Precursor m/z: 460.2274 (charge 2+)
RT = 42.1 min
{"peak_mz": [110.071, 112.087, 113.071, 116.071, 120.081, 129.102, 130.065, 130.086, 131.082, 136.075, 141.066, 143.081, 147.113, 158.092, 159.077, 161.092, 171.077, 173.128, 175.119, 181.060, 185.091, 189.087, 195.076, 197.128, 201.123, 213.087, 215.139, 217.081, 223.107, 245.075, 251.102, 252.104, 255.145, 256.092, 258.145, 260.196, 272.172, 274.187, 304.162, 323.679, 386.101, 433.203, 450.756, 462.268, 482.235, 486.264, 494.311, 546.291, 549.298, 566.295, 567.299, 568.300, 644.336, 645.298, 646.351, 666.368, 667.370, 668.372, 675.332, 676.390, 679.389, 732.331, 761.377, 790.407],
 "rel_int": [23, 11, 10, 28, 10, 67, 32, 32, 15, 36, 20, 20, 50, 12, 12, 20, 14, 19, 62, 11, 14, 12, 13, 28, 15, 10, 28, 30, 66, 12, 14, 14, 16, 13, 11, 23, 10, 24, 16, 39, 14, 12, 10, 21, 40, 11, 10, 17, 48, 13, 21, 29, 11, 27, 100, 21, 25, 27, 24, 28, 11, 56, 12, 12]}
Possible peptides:
1) ASDPSSSLR (prob. 99%)
Modified residues: none
Chemical formula: C36H62N12O16
Monoisotopic mass: 918.4407 Da
Precursor mass error: -0.5 ppm
Intensity explained: 24%
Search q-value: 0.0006
Protein: RalBP1-associated Eps domain-containing protein 1 (Reps1, O54916)
Order taken from the database: A1-S2, S6-L8
Assigned peaks: 112.087 (imm(R-NH3)); 131.082 (a2); 141.066 (b2-H2O); 158.092 (y1-NH3); 159.077 (b2); 175.119 (y1); 256.092 (b3-H2O); 323.679 (y6++); 462.268 (y4); 549.298 (y5); 646.351 (y6); 761.377 (y7)

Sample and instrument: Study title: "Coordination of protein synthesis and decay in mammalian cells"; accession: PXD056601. The analysed material came from Mus musculus. Proteolysis: trypsin. Which instrument and fragmentation? Orbitrap Exploris 480 and HCD.